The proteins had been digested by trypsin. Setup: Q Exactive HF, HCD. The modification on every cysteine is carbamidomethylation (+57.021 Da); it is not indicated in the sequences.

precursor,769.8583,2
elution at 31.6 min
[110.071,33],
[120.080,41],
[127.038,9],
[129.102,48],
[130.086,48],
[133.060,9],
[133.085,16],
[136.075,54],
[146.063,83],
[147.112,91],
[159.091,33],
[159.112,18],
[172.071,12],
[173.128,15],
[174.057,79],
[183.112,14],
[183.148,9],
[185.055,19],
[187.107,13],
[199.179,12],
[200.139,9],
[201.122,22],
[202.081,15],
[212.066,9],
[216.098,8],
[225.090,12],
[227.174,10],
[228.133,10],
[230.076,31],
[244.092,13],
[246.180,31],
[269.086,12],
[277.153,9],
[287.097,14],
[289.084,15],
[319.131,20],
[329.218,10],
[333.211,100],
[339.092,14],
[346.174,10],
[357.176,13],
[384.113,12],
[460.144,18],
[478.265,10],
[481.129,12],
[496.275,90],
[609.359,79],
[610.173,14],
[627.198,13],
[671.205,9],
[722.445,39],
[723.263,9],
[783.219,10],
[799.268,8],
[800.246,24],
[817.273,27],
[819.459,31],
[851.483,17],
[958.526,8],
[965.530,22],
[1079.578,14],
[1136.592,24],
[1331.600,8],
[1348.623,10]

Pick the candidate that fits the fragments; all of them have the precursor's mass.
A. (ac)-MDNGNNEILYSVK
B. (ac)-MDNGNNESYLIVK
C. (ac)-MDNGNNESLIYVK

Option A. Match counts for b and y ions: 14 for A, 11 for B and 11 for C.

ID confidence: 99%
Peak labels:
129.102	y1-H2O
130.086	y1-NH3
136.075	imm Y
146.063	a1
147.112	y1
159.112	int(SV-CO)
172.071	int(NG)
174.057	b1
187.107	int(SV)
199.179	int(IL-CO)
202.081	int(DN-CO)
216.098	int(NE-CO)
227.174	int(IL)
230.076	int(DN)
244.092	int(NE)
246.180	y2
277.153	int(LY)
287.097	int(DNG)
289.084	b2
333.211	y3
357.176	int(NEI)
460.144	b4
478.265	y4-H2O
496.275	y4
609.359	y5
671.205	b6-NH3
722.445	y6
799.268	b7-H2O
800.246	b7-NH3
817.273	b7
851.483	y7
965.530	y8
1079.578	y9
1136.592	y10
1348.623	y12-NH3